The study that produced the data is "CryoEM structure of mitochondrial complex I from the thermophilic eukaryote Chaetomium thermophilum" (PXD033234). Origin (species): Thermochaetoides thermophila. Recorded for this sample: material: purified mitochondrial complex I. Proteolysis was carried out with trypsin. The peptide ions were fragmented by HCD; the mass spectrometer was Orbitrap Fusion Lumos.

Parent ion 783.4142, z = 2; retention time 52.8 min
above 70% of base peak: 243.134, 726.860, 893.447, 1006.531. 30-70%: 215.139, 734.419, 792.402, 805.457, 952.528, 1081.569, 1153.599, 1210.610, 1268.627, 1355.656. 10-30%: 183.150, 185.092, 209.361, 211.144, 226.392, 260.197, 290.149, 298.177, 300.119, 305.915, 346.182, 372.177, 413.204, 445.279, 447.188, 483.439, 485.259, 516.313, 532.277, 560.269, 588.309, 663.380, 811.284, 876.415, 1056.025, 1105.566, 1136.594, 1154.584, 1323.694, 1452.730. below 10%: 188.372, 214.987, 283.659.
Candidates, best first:
  IELEEFAAFANALK (confidence 99%)
Precursor error: +0.1 ppm | Matched intensity: 39% | Cleavages seen: 11 of 13 | Source protein: 1,3-beta-glucanosyltransferase (CTHT_0035460, G0S6S8) | Position in protein: 324-337 | Protein's organism: Chaetomium thermophilum | Neutral mass: 1564.814 Da
Fragment ions:
ion	m/z
b2	243.134
a2	215.139
y8	805.457
y11	1210.610
y7	734.419
y10	1081.569
y9	952.528
y6	663.380
int. ELE	372.177
y12	1323.694
y13	1452.730
b4	485.259
y4	445.279
int. FAA	290.149
y5	516.313
y2	260.197
y10-H2O++	532.277